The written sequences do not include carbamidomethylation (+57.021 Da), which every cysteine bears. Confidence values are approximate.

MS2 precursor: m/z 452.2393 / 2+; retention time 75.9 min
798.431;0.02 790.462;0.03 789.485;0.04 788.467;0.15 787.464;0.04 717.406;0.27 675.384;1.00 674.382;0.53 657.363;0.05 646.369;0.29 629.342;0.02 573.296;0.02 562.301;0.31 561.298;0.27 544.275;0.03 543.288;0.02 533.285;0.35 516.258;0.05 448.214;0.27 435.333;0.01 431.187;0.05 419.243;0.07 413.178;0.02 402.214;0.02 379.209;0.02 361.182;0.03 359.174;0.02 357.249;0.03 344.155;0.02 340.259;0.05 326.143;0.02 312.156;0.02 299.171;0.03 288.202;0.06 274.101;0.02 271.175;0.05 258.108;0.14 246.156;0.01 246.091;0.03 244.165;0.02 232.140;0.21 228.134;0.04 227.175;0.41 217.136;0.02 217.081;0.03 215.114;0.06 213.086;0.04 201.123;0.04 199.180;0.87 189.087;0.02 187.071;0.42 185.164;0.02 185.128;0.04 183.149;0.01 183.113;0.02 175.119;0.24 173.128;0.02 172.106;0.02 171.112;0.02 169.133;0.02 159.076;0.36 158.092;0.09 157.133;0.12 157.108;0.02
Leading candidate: DAALNMLR
Match confidence: high
Calculated monoisotopic mass: 902.4644 Da; Bonds covered: 6 of 7; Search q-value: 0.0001; Stretches of unproven order: D1-A2
Ions assigned:
ion	m/z
y1-18	157.108
y1-17	158.092
a2	159.076
y1	175.119
b2	187.071
b3	258.108
y2-17	271.175
y2	288.202
internal ALN	299.171
internal LNM	359.174
y3-17	402.214
y3	419.243
y4-17	516.258
y4	533.285
y5-17	629.342
y5	646.369
y6	717.406
Looks chimeric with: IILLSEGR (2+), giving b2 227.175, y2 232.140, b3 340.259, y3 361.182, y4 448.214, y5 561.298, y6 674.382, y7 787.464

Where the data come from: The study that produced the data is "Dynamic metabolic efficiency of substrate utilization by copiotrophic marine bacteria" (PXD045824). Organisms in this study: Alteromonas macleodii and Ruegeria pomeroyi DSS-3. Protease: trypsin. The spectra were recorded on Orbitrap Fusion.